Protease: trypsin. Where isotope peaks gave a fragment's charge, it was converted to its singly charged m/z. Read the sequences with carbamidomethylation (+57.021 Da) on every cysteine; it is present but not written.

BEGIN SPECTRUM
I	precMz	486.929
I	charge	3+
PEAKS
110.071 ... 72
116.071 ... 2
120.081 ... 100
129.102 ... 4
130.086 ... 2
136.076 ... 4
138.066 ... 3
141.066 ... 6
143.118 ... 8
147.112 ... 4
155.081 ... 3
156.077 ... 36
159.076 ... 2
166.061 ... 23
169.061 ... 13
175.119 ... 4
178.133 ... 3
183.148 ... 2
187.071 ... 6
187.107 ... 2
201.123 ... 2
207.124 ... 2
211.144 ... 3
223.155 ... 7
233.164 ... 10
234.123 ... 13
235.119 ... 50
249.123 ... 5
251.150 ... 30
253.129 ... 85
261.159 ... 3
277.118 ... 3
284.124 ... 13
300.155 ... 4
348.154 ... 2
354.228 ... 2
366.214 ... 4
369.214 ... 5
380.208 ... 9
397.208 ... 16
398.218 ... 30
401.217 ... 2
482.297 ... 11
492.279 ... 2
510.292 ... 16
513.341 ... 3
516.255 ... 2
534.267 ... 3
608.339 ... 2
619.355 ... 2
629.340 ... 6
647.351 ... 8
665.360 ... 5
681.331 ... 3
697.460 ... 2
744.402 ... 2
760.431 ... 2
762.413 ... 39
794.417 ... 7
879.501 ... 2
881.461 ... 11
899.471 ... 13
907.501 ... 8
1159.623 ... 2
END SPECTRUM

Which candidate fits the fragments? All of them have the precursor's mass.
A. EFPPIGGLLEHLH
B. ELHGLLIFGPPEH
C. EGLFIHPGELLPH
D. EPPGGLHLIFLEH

C, that is, EGLFIHPGELLPH.

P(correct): 99%
Explained peaks: immonium H (110.071) | immonium F (120.081) | y1-H2O (138.066) | internal PG (155.081) | y1 (156.077) | a2 (159.076) | b2-H2O (169.061) | internal LP-CO (183.148) | b2 (187.071) | internal LP (211.144) | internal IH-CO (223.155) | internal LF-CO (233.164) | y2-H2O (235.119) | internal IH (251.150) | y2 (253.129) | internal LF (261.159) | internal PGE (284.124) | b3 (300.155) | y3 (366.214) | internal PGEL (397.208) | internal FIH (398.218) | internal PGELL (510.292) | y5 (608.339) | y6-H2O (647.351) | y6 (665.360) | y7-H2O (744.402) | y7 (762.413) | b7 (794.417) | y8-H2O (881.461) | y8 (899.471) | y10 (1159.623)